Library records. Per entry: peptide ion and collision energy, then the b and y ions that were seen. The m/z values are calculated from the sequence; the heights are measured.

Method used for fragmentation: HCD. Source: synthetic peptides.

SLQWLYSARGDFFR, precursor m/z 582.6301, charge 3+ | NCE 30
175.1190	5.3 = y1
201.1234	15.9 = b2
329.1819	9.5 = b3
399.2063	1.2 = y6^2+
434.7249	1.8 = y7^2+
469.2558	10.5 = y3
478.2408	16.4 = y8^2+
515.2612	2.7 = b4
559.7725	38.7 = y9^2+
616.3146	45.2 = y10^2+
628.3453	0.6 = b5
641.3042	1.7 = y5
709.3542	100.0 = y11^2+
773.3835	82.2 = y12^2+
829.9255	1.5 = y13^2+
949.4778	2.2 = b8

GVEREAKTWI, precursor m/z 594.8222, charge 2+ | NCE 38
132.1019	5.6 = y1
157.0972	12.2 = b2
286.1397	2.8 = b3
286.1454	2.8 = b5^2+
318.1812	18.4 = y2
321.6639	0.9 = b6^2+
385.7114	2.1 = b7^2+
419.2289	1.0 = y3
436.2352	29.9 = b8^2+
442.2408	18.4 = b4
452.2560	1.0 = y7^2+
529.2749	7.0 = b9^2+
547.3239	1.4 = y4
571.2834	18.2 = b5
618.3610	1.2 = y5
642.3206	27.8 = b6
770.4155	100.0 = b7
871.4632	19.6 = b8
1032.5472	3.9 = y8
1057.5425	2.5 = b9

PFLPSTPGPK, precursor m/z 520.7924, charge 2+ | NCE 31
147.1128	3.2 = y1
244.1656	2.4 = y2
245.1284	80.6 = b2
301.1870	0.6 = y3
342.1898	6.9 = y7^2+
358.2125	24.2 = b3
398.2398	16.2 = y4
398.7318	3.1 = y8^2+
455.2653	0.8 = b4
499.2875	2.5 = y5
586.3195	3.7 = y6
683.3723	100.0 = y7
796.4564	35.3 = y8
943.5247	12.7 = y9

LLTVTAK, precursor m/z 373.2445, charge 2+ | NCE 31
147.1128	34.3 = y1
218.1499	41.8 = y2
227.1754	19.0 = b2
260.1605	0.2 = y5^2+
316.7025	0.3 = y6^2+
319.1976	98.4 = y3
328.2231	1.6 = b3
418.2660	19.3 = y4
519.3137	100.0 = y5
599.3763	0.2 = b6
632.3978	32.8 = y6

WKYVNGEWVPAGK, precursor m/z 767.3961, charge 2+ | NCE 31
147.1128	4.5 = y1
204.1343	14.3 = y2
275.1714	5.6 = y3
315.1815	16.4 = b2
372.2242	100.0 = y4
471.2926	8.3 = y5
478.2449	14.1 = b3
479.2431	4.3 = y9^2+
577.3133	4.0 = b4
657.3719	5.2 = y6
674.3564	13.4 = y12^2+
691.3562	2.6 = b5
786.4145	1.6 = y7
843.4359	8.1 = y8
877.4203	2.7 = b7
957.4789	15.7 = y9
1056.5472	12.8 = y10
1063.4996	3.8 = b8
1162.5680	15.7 = b9
1219.6106	31.3 = y11
1330.6578	2.1 = b11
1347.7056	1.5 = y12

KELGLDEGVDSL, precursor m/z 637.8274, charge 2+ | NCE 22
132.1019	24.7 = y1
219.1339	73.8 = y2
258.1448	3.9 = b2
334.1609	37.1 = y3
371.2289	16.1 = b3
421.7163	2.9 = b8^2+
428.2504	5.8 = b4
433.2293	2.1 = y4
471.2505	5.4 = b9^2+
490.2508	11.4 = y5
528.7640	30.7 = b10^2+
541.3344	47.2 = b5
572.2800	76.1 = b11^2+
619.2933	10.6 = y6
656.3614	19.5 = b6
734.3203	25.8 = y7
785.4039	26.6 = b7
842.4254	18.6 = b8
847.4044	3.2 = y8
904.4258	10.5 = y9
941.4938	100.0 = b9
1017.5099	9.6 = y10
1056.5208	91.5 = b10
1143.5529	41.7 = b11

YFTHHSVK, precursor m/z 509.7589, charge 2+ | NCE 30
147.1128	55.2 = y1
246.1812	7.3 = y2
275.1264	8.0 = b4^2+
304.1692	9.7 = y5^2+
311.1390	26.4 = b2
333.2133	18.6 = y3
354.6930	27.9 = y6^2+
387.1719	7.2 = b6^2+
412.1867	3.7 = b3
428.2272	39.7 = y7^2+
436.7061	1.3 = b7^2+
470.2722	44.7 = y4
549.2456	6.9 = b4
607.3311	29.1 = y5
686.3045	8.9 = b5
708.3787	100.0 = y6
773.3365	12.1 = b6
855.4471	31.4 = y7
872.4050	9.7 = b7

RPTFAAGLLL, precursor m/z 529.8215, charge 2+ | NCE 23
132.1019	9.4 = y1
245.1860	32.6 = y2
254.1611	0.7 = b2
322.6794	0.4 = b6^2+
351.1901	5.6 = b7^2+
358.2700	0.7 = y3
407.7321	40.2 = b8^2+
415.2915	0.8 = y4
464.2742	33.4 = b9^2+
486.3286	0.8 = y5
502.2773	0.9 = b4
557.3657	0.2 = y6
573.3143	2.2 = b5
644.3515	3.3 = b6
701.3729	21.3 = b7
814.4570	100.0 = b8
927.5411	20.9 = b9

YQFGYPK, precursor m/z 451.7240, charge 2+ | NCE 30
147.1128	7.6 = y1
244.1656	100.0 = y2
292.1292	29.4 = b2
370.1923	1.1 = y6^2+
407.2289	8.5 = y3
439.1976	1.0 = b3
464.2504	15.9 = y4
496.2191	3.9 = b4
611.3188	83.9 = y5
659.2824	0.4 = b5
739.3774	16.1 = y6

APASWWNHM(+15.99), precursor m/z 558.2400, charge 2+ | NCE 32
166.0532	31.6 = y1
169.0972	100.0 = b2
240.1343	18.8 = b3
303.1122	52.1 = y2
327.1663	8.8 = b4
417.1551	32.2 = y3
513.2456	1.8 = b5
522.7214	62.0 = y8^2+
603.2344	37.4 = y4
789.3137	27.4 = y5
813.3679	10.6 = b7
876.3458	58.7 = y6
947.3829	54.7 = y7
950.4268	2.0 = b8
1044.4357	4.2 = y8